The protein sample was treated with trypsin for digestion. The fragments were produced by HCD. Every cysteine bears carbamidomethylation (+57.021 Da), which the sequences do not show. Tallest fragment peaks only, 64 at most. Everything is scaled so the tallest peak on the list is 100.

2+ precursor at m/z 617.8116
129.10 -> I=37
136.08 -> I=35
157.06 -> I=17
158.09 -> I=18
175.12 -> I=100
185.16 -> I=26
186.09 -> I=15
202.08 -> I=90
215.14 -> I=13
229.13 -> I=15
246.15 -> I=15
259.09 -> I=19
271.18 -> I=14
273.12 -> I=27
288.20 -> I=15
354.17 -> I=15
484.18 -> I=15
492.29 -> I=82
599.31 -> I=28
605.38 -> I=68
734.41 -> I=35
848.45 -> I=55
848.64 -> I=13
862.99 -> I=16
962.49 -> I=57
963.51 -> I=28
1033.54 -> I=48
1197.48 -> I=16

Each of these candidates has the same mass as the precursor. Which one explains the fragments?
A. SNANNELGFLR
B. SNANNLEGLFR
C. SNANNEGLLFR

SNANNELGFLR, candidate A.

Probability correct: 99%
Identified fragments:
- 158.09: y1-NH3
- 175.12: y1
- 186.09: internal NA
- 202.08: b2
- 271.18: y2-NH3
- 273.12: b3
- 288.20: y2
- 484.18: b5-NH3
- 492.29: y4
- 605.38: y5
- 734.41: y6
- 848.45: y7
- 962.49: y8
- 1033.54: y9